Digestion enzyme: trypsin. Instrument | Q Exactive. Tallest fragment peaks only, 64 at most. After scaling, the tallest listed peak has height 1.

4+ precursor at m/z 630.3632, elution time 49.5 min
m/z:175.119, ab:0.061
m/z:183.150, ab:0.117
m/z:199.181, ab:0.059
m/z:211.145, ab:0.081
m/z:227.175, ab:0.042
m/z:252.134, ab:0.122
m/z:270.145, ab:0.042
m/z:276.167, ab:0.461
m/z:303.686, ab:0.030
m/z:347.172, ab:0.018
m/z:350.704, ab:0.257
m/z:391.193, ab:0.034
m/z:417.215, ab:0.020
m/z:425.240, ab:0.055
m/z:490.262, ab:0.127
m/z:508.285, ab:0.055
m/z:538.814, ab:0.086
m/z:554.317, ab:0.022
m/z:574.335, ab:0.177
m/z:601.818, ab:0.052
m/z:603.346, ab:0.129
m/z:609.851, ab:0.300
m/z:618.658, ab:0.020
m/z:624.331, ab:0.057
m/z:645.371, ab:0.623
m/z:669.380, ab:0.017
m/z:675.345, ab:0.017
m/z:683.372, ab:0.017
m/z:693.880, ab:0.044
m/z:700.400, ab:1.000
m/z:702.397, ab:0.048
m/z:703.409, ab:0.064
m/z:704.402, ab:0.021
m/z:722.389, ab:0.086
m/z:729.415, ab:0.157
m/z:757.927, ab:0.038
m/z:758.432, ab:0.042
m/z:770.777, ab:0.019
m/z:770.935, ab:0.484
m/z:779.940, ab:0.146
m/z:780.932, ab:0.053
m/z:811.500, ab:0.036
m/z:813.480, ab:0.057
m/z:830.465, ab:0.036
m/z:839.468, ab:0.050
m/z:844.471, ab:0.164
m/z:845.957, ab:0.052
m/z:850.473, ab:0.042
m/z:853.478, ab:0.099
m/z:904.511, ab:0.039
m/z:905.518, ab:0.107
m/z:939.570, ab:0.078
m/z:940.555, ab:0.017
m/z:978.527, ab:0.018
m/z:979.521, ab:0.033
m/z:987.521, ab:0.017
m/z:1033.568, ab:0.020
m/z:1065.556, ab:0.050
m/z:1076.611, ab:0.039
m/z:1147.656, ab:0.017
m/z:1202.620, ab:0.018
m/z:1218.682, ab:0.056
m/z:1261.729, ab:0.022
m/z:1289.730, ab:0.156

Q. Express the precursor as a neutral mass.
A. First m/z − 1.00728, then × 4: 2517.424 Da.

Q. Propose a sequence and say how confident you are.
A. LVRDTLLQHAAAPATFLPLVDTR
Reliability: 99%

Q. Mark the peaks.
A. {"y1": 175.119, "internal LP-CO": 183.150, "internal LL-CO": 199.181, "internal LP": 211.145, "internal LL": 227.175, "internal PAT-H2O": 252.134, "internal PAT": 270.145, "y2": 276.167, "y6²⁺": 350.704, "y3": 391.193, "internal PATF": 417.215, "internal PLVD": 425.240, "y4": 490.262, "b9²⁺": 538.814, "b10²⁺": 574.335, "y5": 603.346, "b11²⁺": 609.851, "b12²⁺": 645.371, "y6-NH3": 683.372, "y6": 700.400, "b14²⁺": 729.415, "b15-H2O²⁺": 770.935, "b15²⁺": 779.940, "b7": 811.500, "y7": 813.480, "b16-H2O²⁺": 844.471, "y16-NH3²⁺": 845.957, "b16²⁺": 853.478, "b8": 939.570, "b9": 1076.611, "b10": 1147.656, "b11": 1218.682, "b12": 1289.730}

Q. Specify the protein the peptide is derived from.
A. 6-phosphogluconolactonase (pgl, A0ABD6Q9E2, Burkholderia ubonensis), residues 83 to 105.